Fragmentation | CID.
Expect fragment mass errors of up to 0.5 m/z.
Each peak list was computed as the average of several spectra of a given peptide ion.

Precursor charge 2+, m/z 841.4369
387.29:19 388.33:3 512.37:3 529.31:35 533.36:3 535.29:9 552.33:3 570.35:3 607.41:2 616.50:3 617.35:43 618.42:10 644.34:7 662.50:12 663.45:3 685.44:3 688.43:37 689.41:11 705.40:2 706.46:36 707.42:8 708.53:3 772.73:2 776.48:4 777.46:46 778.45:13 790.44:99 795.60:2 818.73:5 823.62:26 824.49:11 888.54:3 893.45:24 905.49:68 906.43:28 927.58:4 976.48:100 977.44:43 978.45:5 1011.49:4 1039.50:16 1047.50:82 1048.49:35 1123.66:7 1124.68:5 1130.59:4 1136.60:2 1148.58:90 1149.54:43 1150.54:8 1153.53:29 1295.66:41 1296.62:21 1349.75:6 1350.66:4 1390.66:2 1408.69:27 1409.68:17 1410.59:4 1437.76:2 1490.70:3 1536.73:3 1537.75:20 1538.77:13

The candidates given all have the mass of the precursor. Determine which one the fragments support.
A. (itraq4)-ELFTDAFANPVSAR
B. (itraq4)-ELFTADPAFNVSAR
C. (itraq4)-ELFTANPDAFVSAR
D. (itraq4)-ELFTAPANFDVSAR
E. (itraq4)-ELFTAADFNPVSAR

E, sequence (itraq4)-ELFTAADFNPVSAR. Series b and y, matched ions: 9 for A, 9 for B, 8 for C, 8 for D and 14 for E.

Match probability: 0.99
Annotation:
387.29 → b_2
388.33 → b_2 iso1
512.37 → y_5-NH3
529.31 → y_5
607.41 → a_4
617.35 → b_4-H2O
618.42 → b_4-H2O iso1
688.43 → b_5-H2O
689.41 → b_5-H2O iso1
706.46 → b_5
707.42 → b_5 iso1
777.46 → b_6
778.45 → b_6 iso1
790.44 → y_7
888.54 → y_8-NH3
905.49 → y_8
906.43 → y_8 iso1
976.48 → y_9
977.44 → y_9 iso1
1011.49 → a_8
1039.50 → b_8
1047.50 → y_10
1048.49 → y_10 iso1
1130.59 → y_11-H2O
1136.60 → b_9-NH3
1148.58 → y_11
1149.54 → y_11 iso1
1153.53 → b_9
1295.66 → y_12
1296.62 → y_12 iso1
1349.75 → b_11
1350.66 → b_11 iso1
1390.66 → y_13-H2O
1408.69 → y_13
1409.68 → y_13 iso1
1490.70 → b_13-NH3